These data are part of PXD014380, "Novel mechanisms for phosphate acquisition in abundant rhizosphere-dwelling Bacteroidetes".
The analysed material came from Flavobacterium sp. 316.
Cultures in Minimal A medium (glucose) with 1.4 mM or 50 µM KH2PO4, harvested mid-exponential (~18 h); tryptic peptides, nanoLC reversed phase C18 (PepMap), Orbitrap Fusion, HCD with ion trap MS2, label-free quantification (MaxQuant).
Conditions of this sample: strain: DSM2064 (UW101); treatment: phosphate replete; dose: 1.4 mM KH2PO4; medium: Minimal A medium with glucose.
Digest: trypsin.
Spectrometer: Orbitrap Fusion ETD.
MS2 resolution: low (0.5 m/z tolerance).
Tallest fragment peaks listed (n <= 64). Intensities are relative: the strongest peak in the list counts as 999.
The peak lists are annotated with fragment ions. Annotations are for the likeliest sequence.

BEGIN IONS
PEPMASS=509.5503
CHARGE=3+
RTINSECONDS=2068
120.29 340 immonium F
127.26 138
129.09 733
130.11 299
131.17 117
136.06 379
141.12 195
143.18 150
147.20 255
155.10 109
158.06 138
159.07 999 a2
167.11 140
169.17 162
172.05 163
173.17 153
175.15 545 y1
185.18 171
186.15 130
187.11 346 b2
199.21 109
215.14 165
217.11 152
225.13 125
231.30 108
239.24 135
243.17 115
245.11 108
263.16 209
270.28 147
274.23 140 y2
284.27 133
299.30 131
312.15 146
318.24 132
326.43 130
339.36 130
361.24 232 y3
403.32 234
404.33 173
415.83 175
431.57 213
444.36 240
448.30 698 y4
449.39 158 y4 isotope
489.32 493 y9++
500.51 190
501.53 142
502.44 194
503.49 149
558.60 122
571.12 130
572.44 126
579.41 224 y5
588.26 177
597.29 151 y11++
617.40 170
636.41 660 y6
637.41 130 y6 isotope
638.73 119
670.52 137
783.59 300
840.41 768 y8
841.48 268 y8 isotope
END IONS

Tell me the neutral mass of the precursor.
1525.629 Da, calculated as (m/z − 1.00728) × 3.

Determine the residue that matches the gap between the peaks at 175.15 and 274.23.
For a gap of 99.08, the match is valine (V), with residue mass 99.07.

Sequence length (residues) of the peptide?
14 residues long.

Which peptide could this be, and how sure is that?
- DAM(+15.99)DTHGFGMSSVR: secure

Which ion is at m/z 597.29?
m/z 597.29 is due to y11++, that is, the last 11 residues (DTHGFGMSSVR), charge 2+.

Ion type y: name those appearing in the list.
y1, y2, y3, y4, y5, y6, y8, y9 and y11.

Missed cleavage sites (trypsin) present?
Count: 0.

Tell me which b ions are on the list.
b2.